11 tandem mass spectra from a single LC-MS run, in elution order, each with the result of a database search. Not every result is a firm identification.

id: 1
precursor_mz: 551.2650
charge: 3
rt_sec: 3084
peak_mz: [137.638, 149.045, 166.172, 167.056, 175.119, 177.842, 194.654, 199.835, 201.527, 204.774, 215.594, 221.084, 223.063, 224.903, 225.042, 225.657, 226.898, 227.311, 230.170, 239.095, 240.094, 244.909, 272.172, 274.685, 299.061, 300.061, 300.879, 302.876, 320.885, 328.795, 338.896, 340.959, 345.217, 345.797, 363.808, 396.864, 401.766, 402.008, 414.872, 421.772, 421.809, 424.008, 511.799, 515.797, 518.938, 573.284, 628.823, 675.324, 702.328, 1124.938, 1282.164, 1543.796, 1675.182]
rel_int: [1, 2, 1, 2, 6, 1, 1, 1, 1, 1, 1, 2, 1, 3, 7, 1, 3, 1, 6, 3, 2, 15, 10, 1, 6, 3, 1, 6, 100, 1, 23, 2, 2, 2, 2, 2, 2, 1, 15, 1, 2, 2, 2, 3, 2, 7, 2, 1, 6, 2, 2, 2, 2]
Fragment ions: y1 (175.119) | tag ion (230.170) | y2 (272.172) | b4 (573.284) | b5 (702.328)
Candidate: (+229.16)-NGGDEVQQRS(+79.97)PR (prob. 90%)

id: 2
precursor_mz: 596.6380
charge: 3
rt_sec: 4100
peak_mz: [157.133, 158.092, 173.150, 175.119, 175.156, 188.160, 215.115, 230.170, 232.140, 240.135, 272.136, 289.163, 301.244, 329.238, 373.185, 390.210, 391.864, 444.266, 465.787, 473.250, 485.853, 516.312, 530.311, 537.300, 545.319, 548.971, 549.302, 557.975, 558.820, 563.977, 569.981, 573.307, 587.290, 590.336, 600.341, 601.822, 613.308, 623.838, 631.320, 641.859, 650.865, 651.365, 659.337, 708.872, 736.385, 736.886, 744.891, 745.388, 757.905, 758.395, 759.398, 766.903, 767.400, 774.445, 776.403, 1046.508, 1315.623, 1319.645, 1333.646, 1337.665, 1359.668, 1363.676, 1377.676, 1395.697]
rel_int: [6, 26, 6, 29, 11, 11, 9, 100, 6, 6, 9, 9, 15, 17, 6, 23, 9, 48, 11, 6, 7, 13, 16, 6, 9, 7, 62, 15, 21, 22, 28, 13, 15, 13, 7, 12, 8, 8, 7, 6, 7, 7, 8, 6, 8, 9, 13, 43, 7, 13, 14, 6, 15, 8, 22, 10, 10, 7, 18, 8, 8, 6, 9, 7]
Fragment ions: y1-17 (158.092) | y1 (175.119) | y2-17 (215.115) | tag ion (230.170) | y2 (232.140) | y3-17 (272.136) | y3 (289.163) | a1 (301.244) | b1 (329.238) | y4-17 (373.185) | y4 (390.210) | b2 (444.266) | b4^2 (465.787) | y5-98 (473.250) | b5^2 (530.311) | a3 (545.319) | b6^2 (558.820) | prec-98^3 (563.977) | b3 (573.307) | b7-18^2 (600.341) | y10-98^2 (623.838) | y7-98 (631.320) | b8-98^2 (650.865) | b8-98^2 13C (651.365)
Candidate: (+229.16)-VDEK(+229.16)EGTT(+79.97)TGGR (prob. 50%) / (+229.16)-VDEK(+229.16)EGT(+79.97)TTGGR (prob. 45%)

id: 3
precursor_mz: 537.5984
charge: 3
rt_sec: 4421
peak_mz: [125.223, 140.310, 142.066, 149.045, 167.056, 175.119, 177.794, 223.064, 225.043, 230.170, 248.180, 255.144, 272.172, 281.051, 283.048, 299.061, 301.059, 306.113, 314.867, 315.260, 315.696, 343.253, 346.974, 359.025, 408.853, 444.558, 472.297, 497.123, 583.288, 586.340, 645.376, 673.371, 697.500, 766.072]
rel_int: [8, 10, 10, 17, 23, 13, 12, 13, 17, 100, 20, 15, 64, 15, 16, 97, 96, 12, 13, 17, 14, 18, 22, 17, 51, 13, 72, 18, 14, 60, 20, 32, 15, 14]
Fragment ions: y1 (175.119) | tag ion (230.170) | y2-17 (255.144) | y2 (272.172) | a1 (315.260) | b1 (343.253) | b2 (472.297) | b3 (586.340) | a4 (645.376) | b4 (673.371)
Candidate: (+229.16)-LENSVQQGSS(+79.97)PR (prob. 85%) / (+229.16)-LENSVQQGS(+79.97)SPR (prob. 10%)

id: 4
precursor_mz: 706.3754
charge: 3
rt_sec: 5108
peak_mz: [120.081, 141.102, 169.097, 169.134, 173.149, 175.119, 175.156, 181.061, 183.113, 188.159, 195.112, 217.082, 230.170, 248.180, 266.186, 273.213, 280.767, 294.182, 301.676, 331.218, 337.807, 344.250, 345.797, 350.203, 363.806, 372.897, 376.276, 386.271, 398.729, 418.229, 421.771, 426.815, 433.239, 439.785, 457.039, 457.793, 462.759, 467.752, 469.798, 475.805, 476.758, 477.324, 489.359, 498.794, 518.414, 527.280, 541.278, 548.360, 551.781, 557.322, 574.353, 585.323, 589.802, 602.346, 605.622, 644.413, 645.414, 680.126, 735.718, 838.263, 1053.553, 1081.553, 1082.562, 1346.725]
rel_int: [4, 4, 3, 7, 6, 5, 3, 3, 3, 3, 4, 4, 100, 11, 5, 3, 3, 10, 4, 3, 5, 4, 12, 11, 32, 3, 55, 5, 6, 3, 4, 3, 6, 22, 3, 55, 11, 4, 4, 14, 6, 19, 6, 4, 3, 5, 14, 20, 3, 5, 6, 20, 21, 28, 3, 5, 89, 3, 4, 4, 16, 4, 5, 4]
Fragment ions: internal PA-28 (141.102) | internal PA (169.097) | internal PP (195.112) | internal SE (217.082) | tag ion (230.170) | internal PPV (294.182) | b3^2 (301.676) | b4^2 (350.203) | y1 (376.276) | b1 (386.271) | b5^2 (398.729) | b6-98^2 (433.239) | y7^2 (469.798) | b7-98^2 (476.758) | y2 (477.324) | b8-98^2 (541.278) | y3 (548.360) | a3 (574.353) | b3-17 (585.323) | b9-98^2 (589.802) | b3 (602.346) | y4 (645.414) | b8-98 (1081.553) | b8-98 13C (1082.562)
Candidate: (+229.16)-RSEPPS(+79.97)SEPPVPATK(+229.16) (prob. 85%) / (+229.16)-RSEPPSS(+79.97)EPPVPATK(+229.16) (prob. 15%)

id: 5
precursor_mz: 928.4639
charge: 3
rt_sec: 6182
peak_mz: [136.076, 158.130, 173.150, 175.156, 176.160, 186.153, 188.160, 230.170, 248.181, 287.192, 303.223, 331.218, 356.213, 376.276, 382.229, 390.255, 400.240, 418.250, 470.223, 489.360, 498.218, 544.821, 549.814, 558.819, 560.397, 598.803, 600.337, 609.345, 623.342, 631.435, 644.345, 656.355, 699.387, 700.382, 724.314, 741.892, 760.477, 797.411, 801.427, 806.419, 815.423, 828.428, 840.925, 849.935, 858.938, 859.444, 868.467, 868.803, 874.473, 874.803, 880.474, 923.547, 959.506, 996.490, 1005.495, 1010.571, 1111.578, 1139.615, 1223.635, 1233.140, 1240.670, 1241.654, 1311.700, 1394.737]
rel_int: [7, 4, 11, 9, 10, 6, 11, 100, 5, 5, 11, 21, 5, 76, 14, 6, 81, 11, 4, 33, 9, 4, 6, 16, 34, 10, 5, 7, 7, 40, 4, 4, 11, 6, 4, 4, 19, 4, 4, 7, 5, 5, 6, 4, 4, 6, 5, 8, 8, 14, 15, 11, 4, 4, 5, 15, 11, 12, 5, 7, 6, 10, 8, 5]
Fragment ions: imm(Y) (136.076) | tag ion (230.170) | a1 (303.223) | b1 (331.218) | y1 (376.276) | b2-98 (400.240) | a2 (470.223) | y2 (489.360) | b2 (498.218) | b6-98^2 (549.814) | y3 (560.397) | b6^2 (598.803) | y4 (631.435) | y10^2 (656.355) | internal PEK(+229.16)D (699.387) | b4 (724.314) | y5 (760.477) | internal PEK(+229.16)DE (828.428) | y6 (923.547) | y7 (1010.571) | y8 (1139.615) | y9-17 (1223.635) | y9 (1240.670) | y10 (1311.700) | y11-64 (1394.737)
Candidate: (+229.16)-TS(+79.97)PEK(+229.16)DEM(+15.99)ATESYEAAIK(+229.16) (prob. 95%)

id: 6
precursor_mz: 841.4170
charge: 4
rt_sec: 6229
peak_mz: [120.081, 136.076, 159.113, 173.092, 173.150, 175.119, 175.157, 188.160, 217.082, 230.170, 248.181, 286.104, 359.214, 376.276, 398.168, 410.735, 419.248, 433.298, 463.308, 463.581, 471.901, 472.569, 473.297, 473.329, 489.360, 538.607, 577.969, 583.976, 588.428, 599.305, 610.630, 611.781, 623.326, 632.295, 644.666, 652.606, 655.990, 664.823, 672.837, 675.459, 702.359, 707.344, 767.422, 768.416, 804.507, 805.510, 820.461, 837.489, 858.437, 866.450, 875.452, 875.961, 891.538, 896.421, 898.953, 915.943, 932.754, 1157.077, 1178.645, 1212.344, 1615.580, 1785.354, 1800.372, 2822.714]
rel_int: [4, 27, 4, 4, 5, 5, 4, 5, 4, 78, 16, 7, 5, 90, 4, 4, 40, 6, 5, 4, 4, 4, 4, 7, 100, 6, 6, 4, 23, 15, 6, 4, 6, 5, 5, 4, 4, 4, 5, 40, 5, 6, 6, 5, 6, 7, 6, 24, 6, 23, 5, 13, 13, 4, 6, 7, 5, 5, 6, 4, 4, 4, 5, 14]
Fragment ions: imm(Y) (136.076) | internal TA (173.092) | internal SE (217.082) | tag ion (230.170) | b1 (359.214) | y1 (376.276) | b5-98^2 (419.248) | y2 (489.360) | y3 (588.428) | b9^2 (672.837) | y4 (675.459) | b10-18^2 (707.344) | b12-98^2 (767.422) | y5 (804.507) | b5-98 (837.489) | y6 (891.538) | y9 (1178.645)
Candidate: (+229.16)-ERPRS(+79.97)PPTNSLSM(+15.99)DYQTADSESVLK(+229.16) (prob. 90%)

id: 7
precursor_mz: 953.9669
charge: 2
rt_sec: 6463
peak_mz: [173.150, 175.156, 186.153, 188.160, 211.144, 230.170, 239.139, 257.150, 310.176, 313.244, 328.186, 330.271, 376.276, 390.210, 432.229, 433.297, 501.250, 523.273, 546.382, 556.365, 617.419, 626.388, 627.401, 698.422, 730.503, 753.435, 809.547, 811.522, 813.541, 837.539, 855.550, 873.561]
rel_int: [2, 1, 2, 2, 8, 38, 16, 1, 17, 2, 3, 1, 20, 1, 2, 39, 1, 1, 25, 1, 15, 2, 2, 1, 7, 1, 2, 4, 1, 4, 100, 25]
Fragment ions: tag ion (230.170) | y1 (376.276) | b2 (432.229) | b3-98 (501.250) | y4 (753.435)
Candidate: (+229.16)-SDS(+79.97)GINGVDFTEK(+229.16) (prob. 85%)

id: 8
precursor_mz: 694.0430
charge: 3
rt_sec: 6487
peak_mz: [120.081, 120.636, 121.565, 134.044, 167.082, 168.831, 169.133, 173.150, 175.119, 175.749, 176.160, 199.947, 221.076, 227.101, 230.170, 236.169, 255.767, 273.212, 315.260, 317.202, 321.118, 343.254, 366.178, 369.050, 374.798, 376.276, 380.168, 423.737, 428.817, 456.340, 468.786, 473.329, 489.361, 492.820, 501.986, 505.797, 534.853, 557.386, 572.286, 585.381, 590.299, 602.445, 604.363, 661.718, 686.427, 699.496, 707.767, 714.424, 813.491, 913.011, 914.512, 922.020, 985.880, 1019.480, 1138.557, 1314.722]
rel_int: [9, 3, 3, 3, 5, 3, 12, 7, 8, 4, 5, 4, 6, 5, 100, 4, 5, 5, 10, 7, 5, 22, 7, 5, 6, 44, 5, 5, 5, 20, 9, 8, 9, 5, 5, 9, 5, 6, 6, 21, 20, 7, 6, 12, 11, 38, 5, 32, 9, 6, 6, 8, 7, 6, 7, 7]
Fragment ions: tag ion (230.170) | b1 (317.202) | y1 (376.276) | y2 (489.361) | y6^2 (492.820) | b4-18 (572.286) | b4 (590.299) | y3 (602.445) | y4 (699.496)
Candidate: (+229.16)-SSGEIS(+79.97)PEREPLIK(+229.16) (prob. 98%)

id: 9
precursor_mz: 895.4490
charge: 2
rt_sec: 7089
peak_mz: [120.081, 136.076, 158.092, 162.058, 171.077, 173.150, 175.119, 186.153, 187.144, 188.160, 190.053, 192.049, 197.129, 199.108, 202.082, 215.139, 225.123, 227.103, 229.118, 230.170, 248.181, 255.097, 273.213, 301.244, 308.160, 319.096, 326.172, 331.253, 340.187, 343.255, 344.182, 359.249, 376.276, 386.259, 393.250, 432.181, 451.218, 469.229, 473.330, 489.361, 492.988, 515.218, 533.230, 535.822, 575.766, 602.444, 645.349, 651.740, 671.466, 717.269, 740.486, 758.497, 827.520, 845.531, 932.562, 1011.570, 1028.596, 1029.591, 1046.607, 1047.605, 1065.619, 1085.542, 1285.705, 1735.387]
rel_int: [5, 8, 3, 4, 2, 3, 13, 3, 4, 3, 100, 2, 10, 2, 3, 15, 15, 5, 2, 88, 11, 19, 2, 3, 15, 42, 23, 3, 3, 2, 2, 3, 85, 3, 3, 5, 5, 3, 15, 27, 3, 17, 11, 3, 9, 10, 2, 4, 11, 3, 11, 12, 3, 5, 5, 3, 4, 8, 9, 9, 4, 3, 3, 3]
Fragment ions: a1 (162.058) | internal LT-28 (187.144) | b1 (190.053) | internal LT-18 (197.129) | internal NS (202.082) | internal LT (215.139) | tag ion (230.170) | b2-64 (255.097) | b2 (319.096) | internal ELT-18 (326.172) | internal ELT (344.182) | y1-17 (359.249) | y1 (376.276) | b3 (432.181) | b4-64 (469.229) | y2 (489.361) | b4-18 (515.218) | b4 (533.230) | y3 (602.444) | y4-98 (671.466) | y5-98 (758.497) | y6-98 (845.531) | y7-98 (932.562) | y8-98 (1046.607) | y8-98 13C (1047.605)
Candidate: (+42.01)-M(+15.99)ELTLNSSSS(+79.97)LIK(+229.16) (prob. 90%) / (+42.01)-M(+15.99)ELTLNSSS(+79.97)SLIK(+229.16) (prob. 5%)

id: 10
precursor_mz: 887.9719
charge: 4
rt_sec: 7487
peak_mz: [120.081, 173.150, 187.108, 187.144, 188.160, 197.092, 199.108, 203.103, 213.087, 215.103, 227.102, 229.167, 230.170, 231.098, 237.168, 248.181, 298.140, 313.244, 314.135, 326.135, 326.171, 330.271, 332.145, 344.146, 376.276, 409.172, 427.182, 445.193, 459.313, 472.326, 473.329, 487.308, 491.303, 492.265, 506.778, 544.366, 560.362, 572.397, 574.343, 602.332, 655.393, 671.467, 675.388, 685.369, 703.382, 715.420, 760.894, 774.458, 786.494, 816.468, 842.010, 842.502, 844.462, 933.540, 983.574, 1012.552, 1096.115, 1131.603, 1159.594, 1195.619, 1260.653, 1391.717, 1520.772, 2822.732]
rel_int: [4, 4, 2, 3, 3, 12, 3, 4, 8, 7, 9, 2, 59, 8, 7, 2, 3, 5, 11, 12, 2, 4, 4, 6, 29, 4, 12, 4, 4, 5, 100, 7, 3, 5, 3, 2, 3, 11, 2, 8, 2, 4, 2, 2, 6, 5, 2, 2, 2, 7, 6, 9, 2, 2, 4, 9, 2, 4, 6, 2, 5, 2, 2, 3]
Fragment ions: a2 (187.108) | b2-18 (197.092) | internal TP (199.108) | internal TE-28 (203.103) | internal TE-18 (213.087) | b2 (215.103) | internal PE (227.102) | tag ion (230.170) | internal TE (231.098) | y2^2 (237.168) | internal TET-18 (314.135) | b3-18 (326.135) | internal PEV (326.171) | internal TET (332.145) | b3 (344.146) | y1 (376.276) | b4-18 (427.182) | b4 (445.193) | internal K(+229.16)T (459.313) | y2 (473.329) | internal EK(+229.16) (487.308) | y3 (572.397) | internal DEK(+229.16) (602.332) | y4 (671.467) | internal DEK(+229.16)T (703.382) | internal LDEK(+229.16) (715.420) | y5 (786.494) | y11^2 (842.010) | y13-98^2 (933.540) | y16-98^2 (1096.115) | a8 (1131.603) | b8 (1159.594) | b9 (1260.653)
Candidate: (+42.01)-ATETLDEK(+229.16)TPEVNS(+79.97)PAK(+229.16)EEIDVVPK(+229.16) (prob. 99%)

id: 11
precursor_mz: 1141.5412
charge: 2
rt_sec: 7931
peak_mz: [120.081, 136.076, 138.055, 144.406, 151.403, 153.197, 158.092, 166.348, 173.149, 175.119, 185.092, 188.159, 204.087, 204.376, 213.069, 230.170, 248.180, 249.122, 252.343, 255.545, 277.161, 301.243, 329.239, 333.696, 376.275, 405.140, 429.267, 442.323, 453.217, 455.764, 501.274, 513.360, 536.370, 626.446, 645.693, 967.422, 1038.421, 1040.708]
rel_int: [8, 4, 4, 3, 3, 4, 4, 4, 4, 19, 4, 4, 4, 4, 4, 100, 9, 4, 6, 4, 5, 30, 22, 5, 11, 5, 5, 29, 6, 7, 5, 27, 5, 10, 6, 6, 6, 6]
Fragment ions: imm(F) (120.081) | y1-17 (158.092) | y1 (175.119) | tag ion (230.170) | a1 (301.243) | b1 (329.239) | b2 (442.323) | b3 (513.360) | b4 (626.446) | y10-98 (967.422)
Candidate: (+229.16)-VLALTNGFGDSSSFNGS(+79.97)SGR (prob. 20%) / (+229.16)-VLALTNGFGDS(+79.97)SSFNGSSGR (prob. 20%) / (+229.16)-VLALTNGFGDSS(+79.97)SFNGSSGR (prob. 15%) / (+229.16)-VLALTNGFGDSSS(+79.97)FNGSSGR (prob. 15%)

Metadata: Sample source (organism): Arabidopsis thaliana. Thylakoid membrane proteins digested, TMT 6-plex labelled, mid-pH RPLC fractionated (24 concatenated fractions, 12 combined for Fe3+-NTA IMAC phosphopeptide enrichment); nanoLC (100 cm C18, 240 min gradient) Q Exactive HCD data-dependent acquisition. Sample conditions: material: leaf thylakoid membrane; extract: phosphopeptides (Fe3+-NTA IMAC enrichment); fraction: 03. Digestion enzyme: trypsin. Spectra were acquired on Q Exactive.